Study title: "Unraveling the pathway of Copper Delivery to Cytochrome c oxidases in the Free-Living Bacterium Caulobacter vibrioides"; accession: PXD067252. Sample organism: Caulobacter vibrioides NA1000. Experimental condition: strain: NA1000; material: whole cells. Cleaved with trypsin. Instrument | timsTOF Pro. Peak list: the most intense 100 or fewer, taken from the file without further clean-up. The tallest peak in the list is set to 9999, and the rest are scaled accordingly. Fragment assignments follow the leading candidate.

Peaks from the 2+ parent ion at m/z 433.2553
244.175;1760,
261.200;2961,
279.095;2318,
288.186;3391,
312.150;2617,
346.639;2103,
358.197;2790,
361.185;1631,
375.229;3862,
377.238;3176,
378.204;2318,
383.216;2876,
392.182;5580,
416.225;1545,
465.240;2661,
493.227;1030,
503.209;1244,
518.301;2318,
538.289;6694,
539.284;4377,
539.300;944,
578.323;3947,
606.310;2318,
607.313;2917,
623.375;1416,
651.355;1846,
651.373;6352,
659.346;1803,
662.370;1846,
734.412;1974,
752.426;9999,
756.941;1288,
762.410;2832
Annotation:
375.229: y3 +DLK
538.289: y4 +Y
651.373: y5 +L
752.426: y6 +T
606.310: b5
358.197: y3-17
734.412: y6-18
578.323: a5
378.204: internal-TLY
392.182: internal-LYD
Possible sequences:
  ITLYDLK	fairly confident
Monoisotopic mass: 864.4957 Da
Matched intensity: 47%
Cleavages seen: 5 of 6
Observed mass: 864.496 Da
Order not shown by the fragments: L6-K7